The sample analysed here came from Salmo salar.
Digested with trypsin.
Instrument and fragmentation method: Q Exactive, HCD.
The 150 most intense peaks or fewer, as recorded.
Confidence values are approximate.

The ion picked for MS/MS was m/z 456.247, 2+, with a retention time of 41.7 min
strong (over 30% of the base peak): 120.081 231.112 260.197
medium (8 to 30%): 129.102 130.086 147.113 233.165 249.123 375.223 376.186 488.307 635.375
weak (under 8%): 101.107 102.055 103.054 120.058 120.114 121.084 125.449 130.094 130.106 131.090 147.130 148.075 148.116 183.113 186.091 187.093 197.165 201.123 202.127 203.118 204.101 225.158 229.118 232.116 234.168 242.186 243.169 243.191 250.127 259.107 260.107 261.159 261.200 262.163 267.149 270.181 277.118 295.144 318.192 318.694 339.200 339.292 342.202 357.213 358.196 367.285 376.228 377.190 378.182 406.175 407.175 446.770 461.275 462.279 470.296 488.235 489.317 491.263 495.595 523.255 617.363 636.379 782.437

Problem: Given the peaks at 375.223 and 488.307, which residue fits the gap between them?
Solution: The residue matching the gap of 113.084 is leucine or isoleucine (L/I), residue mass 113.084.

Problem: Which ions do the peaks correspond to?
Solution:
- y1 +K, 147.113
- y2 +L, 260.197
- y3 +D, 375.223
- y4 +I, 488.307
- y5 +F, 635.375
- y5^2, 318.192
- y6 +F, 782.437
- b2 +EF, 277.118
- y1-H2O, 129.102
- y1-NH3, 130.086
- y2-H2O, 242.186
- y2-NH3, 243.169
- y3-H2O, 357.213
- y3-NH3, 358.196
- y4-H2O, 470.296
- y5-H2O, 617.363
- b2-H2O, 259.107
- b3-H2O, 406.175
- a1, 102.055
- a2, 249.123
- ID-CO internal, 201.123
- ID internal, 229.118
- FI-CO internal, 233.165
- FI internal, 261.159
- FF-CO internal, 267.149
- FF internal, 295.144
- IDL internal, 342.202
- FID internal, 376.186
- FFID internal, 523.255
- Imm-K, 101.107
- Imm-F, 120.081
- Imm-F isotope, 121.084
- y1-H2O isotope, 130.106
- y1-NH3 isotope, 131.090
- y1 isotope, 148.116
- ID-CO internal isotope, 202.127
- FI-CO internal isotope, 234.168
- y2-H2O isotope, 243.191
- a2 isotope, 250.127
- y2 isotope, 261.200
- FI internal isotope, 262.163
- y5^2 isotope, 318.694
- y3 isotope, 376.228
- FID internal isotope, 377.190
- b3-H2O isotope, 407.175
- y5 isotope, 636.379

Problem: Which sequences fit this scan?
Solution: {"EFFIDLK": 0.99}

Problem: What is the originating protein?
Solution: Complement C3 (LOC106595495, A0A1S3QRL5), residues 833 to 839 (not unique: other genes encoding it, 2).

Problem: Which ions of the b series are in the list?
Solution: b2.

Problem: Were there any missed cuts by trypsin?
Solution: Missed cleavages: none.

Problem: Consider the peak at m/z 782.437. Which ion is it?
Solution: At m/z 782.437: y6, corresponding to the last 6 residues (FFIDLK), charge 1+.